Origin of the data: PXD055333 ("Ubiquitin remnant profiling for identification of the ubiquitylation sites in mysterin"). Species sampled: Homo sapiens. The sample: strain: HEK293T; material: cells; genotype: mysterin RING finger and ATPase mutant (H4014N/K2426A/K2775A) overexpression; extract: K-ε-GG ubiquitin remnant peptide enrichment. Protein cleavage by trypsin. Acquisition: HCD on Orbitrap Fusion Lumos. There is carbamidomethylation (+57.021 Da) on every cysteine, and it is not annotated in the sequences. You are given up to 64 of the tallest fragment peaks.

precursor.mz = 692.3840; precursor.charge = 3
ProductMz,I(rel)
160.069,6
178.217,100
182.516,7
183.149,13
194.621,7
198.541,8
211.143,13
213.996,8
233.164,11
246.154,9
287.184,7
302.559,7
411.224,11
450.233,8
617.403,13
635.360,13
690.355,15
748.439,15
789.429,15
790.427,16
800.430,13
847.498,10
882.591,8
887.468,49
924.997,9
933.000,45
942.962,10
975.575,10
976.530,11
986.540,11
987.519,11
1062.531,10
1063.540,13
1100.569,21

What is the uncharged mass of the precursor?
The m/z less the proton mass (1.00728), all multiplied by 3, is 2074.130 Da.

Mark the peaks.
411.22 [y3+ +YTK] | 800.43 [y5+ +FK[GG]] | 887.47 [y6+ +S] | 986.54 [y7+ +V] | 1100.57 [y8+ +N] | 933.00 [y15++] | 211.14 [b2+ +IP] | 617.40 [b6+] | 748.44 [b7+ +M] | 847.50 [b8+ +V] | 975.58 [b9+ +Q] | 635.36 [y4-H2O+] | 183.15 [a2+]

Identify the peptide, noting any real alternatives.
IPPPVIMVQNVSFK[GG]YTK
Estimated probability: 0.98

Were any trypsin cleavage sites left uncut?
Count: 0.

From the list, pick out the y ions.
y3, y5, y6, y7, y8 and y15.

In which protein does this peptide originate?
ATP-binding cassette sub-family F member 2 (ABCF2, Q9UG63), residues 391 to 407.